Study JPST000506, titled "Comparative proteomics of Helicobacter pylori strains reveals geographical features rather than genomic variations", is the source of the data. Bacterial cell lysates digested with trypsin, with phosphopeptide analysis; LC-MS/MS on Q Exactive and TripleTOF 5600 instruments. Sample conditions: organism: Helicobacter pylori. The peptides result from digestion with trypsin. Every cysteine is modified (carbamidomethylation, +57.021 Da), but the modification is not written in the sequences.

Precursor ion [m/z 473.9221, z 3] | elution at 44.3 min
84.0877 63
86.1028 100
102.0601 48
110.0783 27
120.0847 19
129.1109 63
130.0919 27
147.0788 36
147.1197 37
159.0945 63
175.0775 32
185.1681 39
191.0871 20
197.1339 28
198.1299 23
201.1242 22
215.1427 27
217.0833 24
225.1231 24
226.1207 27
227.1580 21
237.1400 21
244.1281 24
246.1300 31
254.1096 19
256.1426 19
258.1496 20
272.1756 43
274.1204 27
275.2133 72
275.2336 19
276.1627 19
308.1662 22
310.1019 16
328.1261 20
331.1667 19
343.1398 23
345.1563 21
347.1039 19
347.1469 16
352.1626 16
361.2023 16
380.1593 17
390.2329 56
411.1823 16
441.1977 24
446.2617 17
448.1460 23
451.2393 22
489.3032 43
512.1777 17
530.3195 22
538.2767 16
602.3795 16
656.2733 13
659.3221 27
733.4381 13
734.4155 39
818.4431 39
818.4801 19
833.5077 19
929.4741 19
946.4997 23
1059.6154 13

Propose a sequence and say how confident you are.
SSWLQSELVDKK, probability 0.99

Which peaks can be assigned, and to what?
147.1197 y1 +K
275.2133 y2 +K
390.2329 y3 +D
489.3032 y4 +V
602.3795 y5 +L
818.4801 y7 +SE
946.4997 y8 +Q
1059.6154 y9 +L
530.3195 y9^2
175.0775 b2 +SS
130.0919 y1-17
929.4741 y8-17
343.1398 b3-18
147.0788 a2
159.0945 imm W

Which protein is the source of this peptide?
Zinc protease PqqE (pqqE, O25656, Helicobacter pylori), residues 306 to 317.